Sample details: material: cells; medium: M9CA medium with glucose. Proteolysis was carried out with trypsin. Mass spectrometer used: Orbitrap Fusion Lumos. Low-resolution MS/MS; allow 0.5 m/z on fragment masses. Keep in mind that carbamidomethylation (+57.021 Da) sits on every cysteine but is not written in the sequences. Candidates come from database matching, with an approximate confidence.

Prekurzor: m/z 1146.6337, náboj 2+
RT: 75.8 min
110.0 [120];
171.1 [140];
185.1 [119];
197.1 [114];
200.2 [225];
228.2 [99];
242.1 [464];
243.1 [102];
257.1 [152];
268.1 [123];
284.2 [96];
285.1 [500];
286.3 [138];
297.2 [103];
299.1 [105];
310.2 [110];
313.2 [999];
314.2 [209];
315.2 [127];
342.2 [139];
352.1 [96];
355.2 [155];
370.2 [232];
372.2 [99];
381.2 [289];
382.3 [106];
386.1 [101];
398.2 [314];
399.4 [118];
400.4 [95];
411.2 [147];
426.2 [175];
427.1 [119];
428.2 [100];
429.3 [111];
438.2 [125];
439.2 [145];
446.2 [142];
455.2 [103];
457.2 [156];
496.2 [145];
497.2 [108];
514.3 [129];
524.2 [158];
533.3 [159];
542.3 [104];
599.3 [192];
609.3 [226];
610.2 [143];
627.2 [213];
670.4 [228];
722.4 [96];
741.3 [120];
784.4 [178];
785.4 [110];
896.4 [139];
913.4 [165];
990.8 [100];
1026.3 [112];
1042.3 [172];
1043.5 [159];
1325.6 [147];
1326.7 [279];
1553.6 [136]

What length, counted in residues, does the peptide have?
24 residues in total.

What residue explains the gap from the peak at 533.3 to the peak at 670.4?
The two peaks differ by 137.1; this matches histidine (H), residue mass 137.1.

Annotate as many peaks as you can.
[(446.2, "y4"), (533.3, "y5"), (670.4, "y6"), (784.4, "y7"), (913.4, "y8"), (1325.6, "y12"), (171.1, "b2"), (242.1, "b3"), (313.2, "b4"), (426.2, "b5"), (627.2, "b8"), (342.2, "y3-NH3"), (429.3, "y4-NH3"), (896.4, "y8-NH3"), (609.3, "b8-H2O"), (722.4, "b9-H2O"), (285.1, "a4"), (398.2, "a5"), (455.2, "a6"), (542.3, "a7"), (599.3, "a8"), (110.0, "imm. H"), (785.4, "y7 13C")]

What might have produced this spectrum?
- IGAAIGSGIGGLGLIEENHSSLVK [99%]